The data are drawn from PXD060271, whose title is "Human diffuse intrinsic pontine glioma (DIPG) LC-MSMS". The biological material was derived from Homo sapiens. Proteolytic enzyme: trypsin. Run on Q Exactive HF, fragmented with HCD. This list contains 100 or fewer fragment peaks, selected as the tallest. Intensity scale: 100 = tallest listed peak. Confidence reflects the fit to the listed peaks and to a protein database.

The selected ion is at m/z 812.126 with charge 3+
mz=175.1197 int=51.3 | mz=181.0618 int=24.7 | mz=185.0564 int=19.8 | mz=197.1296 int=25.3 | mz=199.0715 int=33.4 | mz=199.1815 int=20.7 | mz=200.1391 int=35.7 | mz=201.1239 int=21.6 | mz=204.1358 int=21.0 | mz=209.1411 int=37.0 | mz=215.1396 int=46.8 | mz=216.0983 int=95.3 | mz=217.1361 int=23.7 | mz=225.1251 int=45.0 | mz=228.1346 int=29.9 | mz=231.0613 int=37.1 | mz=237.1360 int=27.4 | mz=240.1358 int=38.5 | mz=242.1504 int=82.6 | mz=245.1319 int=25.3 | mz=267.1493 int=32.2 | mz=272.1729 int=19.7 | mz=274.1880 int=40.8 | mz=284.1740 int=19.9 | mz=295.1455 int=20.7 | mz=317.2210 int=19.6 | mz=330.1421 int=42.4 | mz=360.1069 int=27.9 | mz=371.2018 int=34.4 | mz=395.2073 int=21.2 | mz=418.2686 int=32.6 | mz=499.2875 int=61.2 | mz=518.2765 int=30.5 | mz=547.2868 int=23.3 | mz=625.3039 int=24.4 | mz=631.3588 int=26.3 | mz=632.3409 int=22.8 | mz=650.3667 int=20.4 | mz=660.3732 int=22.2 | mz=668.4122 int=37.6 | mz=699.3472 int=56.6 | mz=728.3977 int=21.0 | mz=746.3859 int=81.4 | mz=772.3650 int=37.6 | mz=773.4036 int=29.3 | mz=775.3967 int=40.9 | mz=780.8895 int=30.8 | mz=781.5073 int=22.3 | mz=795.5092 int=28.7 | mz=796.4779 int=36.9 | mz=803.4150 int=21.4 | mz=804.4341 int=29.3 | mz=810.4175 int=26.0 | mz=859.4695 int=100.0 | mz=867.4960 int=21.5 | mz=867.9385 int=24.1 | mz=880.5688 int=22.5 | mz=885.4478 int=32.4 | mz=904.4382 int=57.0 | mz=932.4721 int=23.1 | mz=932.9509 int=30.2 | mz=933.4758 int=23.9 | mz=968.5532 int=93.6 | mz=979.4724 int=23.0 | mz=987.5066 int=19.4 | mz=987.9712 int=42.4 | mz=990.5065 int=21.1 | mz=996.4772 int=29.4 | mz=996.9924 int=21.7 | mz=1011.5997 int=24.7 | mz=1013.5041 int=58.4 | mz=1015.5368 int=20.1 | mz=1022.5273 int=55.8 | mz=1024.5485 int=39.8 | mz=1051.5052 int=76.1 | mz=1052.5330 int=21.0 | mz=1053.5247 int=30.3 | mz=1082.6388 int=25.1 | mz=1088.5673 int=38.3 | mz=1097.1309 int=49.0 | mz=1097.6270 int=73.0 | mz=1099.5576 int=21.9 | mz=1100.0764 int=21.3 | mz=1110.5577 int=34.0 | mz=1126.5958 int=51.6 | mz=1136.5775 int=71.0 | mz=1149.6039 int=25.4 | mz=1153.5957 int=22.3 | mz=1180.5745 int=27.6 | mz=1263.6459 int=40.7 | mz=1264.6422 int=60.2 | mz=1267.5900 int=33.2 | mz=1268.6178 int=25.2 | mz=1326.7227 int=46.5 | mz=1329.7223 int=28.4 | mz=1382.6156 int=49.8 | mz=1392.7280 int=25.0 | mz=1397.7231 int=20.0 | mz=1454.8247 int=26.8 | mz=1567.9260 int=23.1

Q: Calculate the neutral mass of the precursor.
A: 2433.356 Da; that is (m/z − 1.00728) times 3.

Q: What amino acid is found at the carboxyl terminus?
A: It is lysine (K).

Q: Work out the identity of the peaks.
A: y2+ +GK 204.1358; y3+ +L 317.2210; y4+ +T 418.2686; y6+ +HL 668.4122; y7+ +L 781.5073; y8+ +V 880.5688; y9+ +M 1011.5997; y10+ +A 1082.6388; y12+ +DE 1326.7227; y13+ +K 1454.8247; y14+ +L 1567.9260; y18++ 968.5532; y20++ +KE 1097.1309; b2+ +IQ 242.1504; b4+ +KE 499.2875; b8+ 867.4960; y4-NH3++ 201.1239; y19-NH3++ 1024.5485; b2-NH3+ 225.1251; y20++ isotope 1097.6270

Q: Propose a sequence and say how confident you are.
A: IQKEPTAVLKDEAMVLHLTLGK
Conf.: very strong

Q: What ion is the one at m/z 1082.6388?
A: The ion observed at m/z 1082.6388 is y10+. It represents the last 10 residues (AMVLHLTLGK), charge 1+.

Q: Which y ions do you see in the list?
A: y2, y3, y4, y6, y7, y8, y9, y10, y12, y13, y14, y18 and y20.

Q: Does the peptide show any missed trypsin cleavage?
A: The peptide has 2, after K3 and K10.